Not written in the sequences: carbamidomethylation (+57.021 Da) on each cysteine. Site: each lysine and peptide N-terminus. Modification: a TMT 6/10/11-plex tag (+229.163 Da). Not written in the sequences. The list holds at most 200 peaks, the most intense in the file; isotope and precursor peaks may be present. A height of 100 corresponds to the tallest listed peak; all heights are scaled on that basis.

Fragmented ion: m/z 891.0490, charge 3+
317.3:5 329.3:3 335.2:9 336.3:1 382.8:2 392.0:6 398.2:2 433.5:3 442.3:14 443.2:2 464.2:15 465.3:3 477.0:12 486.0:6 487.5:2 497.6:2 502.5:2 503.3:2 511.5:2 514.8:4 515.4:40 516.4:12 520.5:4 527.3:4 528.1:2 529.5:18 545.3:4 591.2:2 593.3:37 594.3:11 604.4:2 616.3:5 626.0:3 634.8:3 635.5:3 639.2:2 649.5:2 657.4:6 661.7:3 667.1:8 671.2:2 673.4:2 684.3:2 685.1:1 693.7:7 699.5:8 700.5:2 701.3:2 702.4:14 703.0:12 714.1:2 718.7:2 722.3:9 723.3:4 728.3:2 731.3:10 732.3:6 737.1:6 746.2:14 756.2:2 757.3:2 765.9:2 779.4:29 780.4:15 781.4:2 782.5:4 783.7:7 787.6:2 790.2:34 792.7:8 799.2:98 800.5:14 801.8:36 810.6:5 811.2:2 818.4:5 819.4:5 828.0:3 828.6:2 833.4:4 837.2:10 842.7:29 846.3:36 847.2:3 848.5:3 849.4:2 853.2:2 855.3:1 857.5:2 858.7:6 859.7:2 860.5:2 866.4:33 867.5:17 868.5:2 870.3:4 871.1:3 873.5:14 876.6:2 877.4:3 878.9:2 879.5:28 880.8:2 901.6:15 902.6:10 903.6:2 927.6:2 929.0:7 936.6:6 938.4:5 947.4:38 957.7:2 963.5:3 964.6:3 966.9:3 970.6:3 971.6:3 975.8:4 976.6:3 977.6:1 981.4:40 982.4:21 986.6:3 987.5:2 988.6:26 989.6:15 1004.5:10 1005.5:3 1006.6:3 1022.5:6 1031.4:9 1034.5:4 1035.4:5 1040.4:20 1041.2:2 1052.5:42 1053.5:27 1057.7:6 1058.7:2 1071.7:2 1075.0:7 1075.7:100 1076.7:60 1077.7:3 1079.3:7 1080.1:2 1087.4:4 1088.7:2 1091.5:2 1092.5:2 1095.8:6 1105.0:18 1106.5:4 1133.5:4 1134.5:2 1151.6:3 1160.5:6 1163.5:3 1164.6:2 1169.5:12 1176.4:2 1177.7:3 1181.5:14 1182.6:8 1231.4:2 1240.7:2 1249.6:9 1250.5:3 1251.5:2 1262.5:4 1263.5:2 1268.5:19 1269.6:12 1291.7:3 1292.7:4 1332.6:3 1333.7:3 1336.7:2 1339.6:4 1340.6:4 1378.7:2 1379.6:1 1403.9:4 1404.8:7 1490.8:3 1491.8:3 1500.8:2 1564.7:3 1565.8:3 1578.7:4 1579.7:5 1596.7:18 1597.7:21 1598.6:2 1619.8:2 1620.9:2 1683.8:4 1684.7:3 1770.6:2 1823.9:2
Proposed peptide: SPTPSTTSSPCASEADSGEEECR
Confidence: firm
Other contenders: n/a
PTMs: only the fixed ones | Formula: C101[13C]4H168N29[15N]O47S2 | Precursor error: +1.0 ppm | Protein match: Protein phosphatase Slingshot homolog 2 (SSH2, Q76I76) | Position in protein: 9-31 | Species: Homo sapiens
Ions assigned: 1075.7 (b9), 799.2 (y14(2+)), 1076.7 (b9 isotope), 1052.5 (y9), 515.4 (b3), 981.4 (y8), 947.4 (b17(2+)), 593.3 (y4), 846.3 (b15(2+)), 801.8 (b14-H2O(2+)), 866.4 (y7), 779.4 (y6), 842.7 (y15(2+)), 1053.5 (y9 isotope), 988.6 (b8), 982.4 (y8 isotope), 1597.7 (y14 isotope), 1040.4 (b19(2+)), 1268.5 (y11), 1596.7 (y14), 867.5 (y7 isotope), 901.6 (b7), 989.6 (b8 isotope), 780.4 (y6 isotope), 464.2 (y3), 1181.5 (y10), 800.5 (b6), 873.5 (a7), 746.2 (b13(2+)), 702.4 (b12(2+)), 1269.6 (y11 isotope), 516.4 (b3 isotope), 594.3 (y4 isotope), 902.6 (b7 isotope), 837.2 (b15-H2O(2+)), 335.2 (y2), 722.3 (y5), 699.5 (b5), 1182.6 (y10 isotope), 317.3 (b1), 1035.4 (y9-NH3), 782.5 (b6-H2O), 1403.9 (b12), 1683.8 (y15), 723.3 (y5 isotope), 1034.5 (y9-H2O), 1340.6 (y12 isotope), 1339.6 (y12), 1684.7 (y15 isotope), 1163.5 (y10-H2O), 1332.6 (b11), 1333.7 (b11 isotope), 634.8 (y11(2+)), 465.3 (y3 isotope), 970.6 (b8-H2O), 1490.8 (b13), 1491.8 (b13 isotope), 700.5 (b5 isotope), 1619.8 (b14), 487.5 (a3), 1164.6 (y10-H2O isotope), 1620.9 (b14 isotope)

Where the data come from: Biological source: Homo sapiens. Sample conditions: run type: fraction series; strain: Jurkat; material: cells; health: T-cell acute lymphoblastic leukemia cell line; time: 4 hours; tmt channels: vehicle (DMSO) x3, ALV1 1 µM, ALV2 1 µM; fraction: 21. The digest was prepared with trypsin. Data were collected with CID fragmentation on Orbitrap Fusion Lumos. MS2 resolution: low (0.5 m/z tolerance).